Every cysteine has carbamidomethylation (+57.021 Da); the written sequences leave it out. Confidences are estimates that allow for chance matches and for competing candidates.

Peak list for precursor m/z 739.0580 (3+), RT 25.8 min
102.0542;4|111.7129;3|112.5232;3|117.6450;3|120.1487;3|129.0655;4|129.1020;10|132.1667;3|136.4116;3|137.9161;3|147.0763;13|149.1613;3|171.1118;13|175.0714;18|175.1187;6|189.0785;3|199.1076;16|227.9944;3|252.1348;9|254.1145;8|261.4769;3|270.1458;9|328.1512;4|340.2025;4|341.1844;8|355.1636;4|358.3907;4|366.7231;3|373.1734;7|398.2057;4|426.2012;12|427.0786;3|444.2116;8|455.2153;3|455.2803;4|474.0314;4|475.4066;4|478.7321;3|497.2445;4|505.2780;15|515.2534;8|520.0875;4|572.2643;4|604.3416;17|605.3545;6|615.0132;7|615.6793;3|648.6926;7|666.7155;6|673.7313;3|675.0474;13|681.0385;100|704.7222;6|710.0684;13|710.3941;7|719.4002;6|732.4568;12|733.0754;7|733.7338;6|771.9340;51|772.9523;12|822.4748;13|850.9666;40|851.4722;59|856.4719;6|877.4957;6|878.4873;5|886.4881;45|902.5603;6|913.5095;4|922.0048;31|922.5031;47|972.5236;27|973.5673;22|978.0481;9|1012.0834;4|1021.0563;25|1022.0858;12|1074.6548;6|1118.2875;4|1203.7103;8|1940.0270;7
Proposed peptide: SSPTAAGTPNKETAGLKVGVSSR, probability 0.99
PTMs: none; Elemental formula: C92H159N29O34; Protein match: Caldesmon (CALD1, Q05682); Location: 723-745; Taxon: Homo sapiens
Explained peaks:
y1 175.12
y5 505.28
y6 604.34
y7 2+ 366.72
y10 973.57
y15 2+ 771.93
y17 2+ 850.97
y18 2+ 886.49
y19 2+ 922.00
y20 2+ 972.52
y20 3+ 648.69
y21 2+ 1021.06
y21 3+ 681.04
b2 175.07
b4 373.17
b5 444.21
b6 515.25
b7 572.26
y18-H2O 2+ 877.50
b3-H2O 254.11
b4-H2O 355.16
b5-H2O 426.20
b6-H2O 497.24
a2 147.08
internal AG 129.07
internal GL 171.11
internal PT 199.11
internal PTA-H2O 252.13
internal PTA 270.15
internal PTAA 341.18
internal PTAAG 398.21
immonium E 102.05
y17 2+ isotope 851.47
y19 2+ isotope 922.50

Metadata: The sample under study is from Homo sapiens. Fragment ions were generated by HCD.